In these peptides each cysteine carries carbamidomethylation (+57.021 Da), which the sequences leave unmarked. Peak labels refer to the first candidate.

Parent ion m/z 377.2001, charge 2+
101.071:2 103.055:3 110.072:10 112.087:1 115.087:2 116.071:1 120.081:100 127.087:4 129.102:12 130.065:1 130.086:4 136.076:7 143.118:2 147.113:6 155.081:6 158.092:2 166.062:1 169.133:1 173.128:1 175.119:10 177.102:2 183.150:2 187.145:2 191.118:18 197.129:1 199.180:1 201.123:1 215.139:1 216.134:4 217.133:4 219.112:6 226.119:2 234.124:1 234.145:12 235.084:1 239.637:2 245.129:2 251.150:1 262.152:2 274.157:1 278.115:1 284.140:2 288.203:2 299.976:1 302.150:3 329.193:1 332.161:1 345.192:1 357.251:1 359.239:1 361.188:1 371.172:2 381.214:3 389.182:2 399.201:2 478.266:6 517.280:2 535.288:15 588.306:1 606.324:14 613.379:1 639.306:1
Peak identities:
y1 147.113
y2 234.145
y3 381.214
y4 478.266
y4(2+) 239.637
y5 535.288
y6 606.324
b2 219.112
y1-18 129.102
y1-17 130.086
y2-18 216.134
y5-18 517.280
a2 191.118
internal-GP-28 127.087
internal-GP 155.081
internal-PF-28 217.133
internal-AGP 226.119
internal-PF 245.129
internal-GPF 302.150
internal-PFS 332.161
internal-GPFS 389.182
immonium F 120.081
Hits:
- FAGPFSK (99%)
Modifications: none | Elemental formula: C37H52N8O9 | Backbone bonds with an ion: 6 of 6 | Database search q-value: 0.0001 | From protein: Neurofibromin (NF1, P21359) | Protein positions: 2714-2720 | Protein's organism: Homo sapiens

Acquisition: The sample was sourced from Homo sapiens. The sample: strain: VCaP; material: prostate cancer cell line. Enzyme used for proteolysis: trypsin. Fragmentation was carried out by HCD, with Q Exactive Plus as the instrument.